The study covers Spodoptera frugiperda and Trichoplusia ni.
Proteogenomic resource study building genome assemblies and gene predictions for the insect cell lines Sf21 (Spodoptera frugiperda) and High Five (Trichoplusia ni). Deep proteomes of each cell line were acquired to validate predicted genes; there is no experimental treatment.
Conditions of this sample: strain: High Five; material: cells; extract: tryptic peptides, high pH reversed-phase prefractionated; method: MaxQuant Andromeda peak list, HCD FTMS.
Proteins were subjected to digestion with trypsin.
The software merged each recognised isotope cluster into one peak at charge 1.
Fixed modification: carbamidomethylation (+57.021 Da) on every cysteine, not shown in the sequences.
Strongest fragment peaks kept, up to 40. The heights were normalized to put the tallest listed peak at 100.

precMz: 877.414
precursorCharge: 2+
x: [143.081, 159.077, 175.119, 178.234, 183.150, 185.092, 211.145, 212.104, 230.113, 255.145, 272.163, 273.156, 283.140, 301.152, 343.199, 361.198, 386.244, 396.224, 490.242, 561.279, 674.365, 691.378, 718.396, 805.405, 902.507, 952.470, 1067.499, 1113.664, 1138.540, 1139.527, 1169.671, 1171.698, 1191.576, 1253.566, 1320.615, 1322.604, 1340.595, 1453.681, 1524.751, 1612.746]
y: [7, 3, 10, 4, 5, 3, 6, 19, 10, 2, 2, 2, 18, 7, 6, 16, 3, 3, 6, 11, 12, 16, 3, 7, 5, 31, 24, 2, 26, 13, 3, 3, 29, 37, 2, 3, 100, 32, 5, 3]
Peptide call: AASALSDADFMLAEWR
Match confidence: 99%
Alternatives: -
Monoisotopic mass: 1752.8141 Da | Share of listed intensity explained: 78% | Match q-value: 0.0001 | Species: Trichoplusia ni | Precursor neutral mass: 1752.813 Da
Identified fragments:
- 143.081: b2
- 159.077: internal-AS
- 175.119: y1
- 212.104: b3-H2O
- 230.113: b3
- 272.163: internal-SAL
- 273.156: a4
- 283.140: b4-H2O
- 301.152: b4
- 343.199: internal-ASAL
- 361.198: y2
- 396.224: b5-H2O
- 490.242: y3
- 561.279: y4
- 674.365: y5
- 805.405: y6
- 952.470: y7
- 1067.499: y8
- 1138.540: y9
- 1253.566: y10
- 1340.595: y11
- 1453.681: y12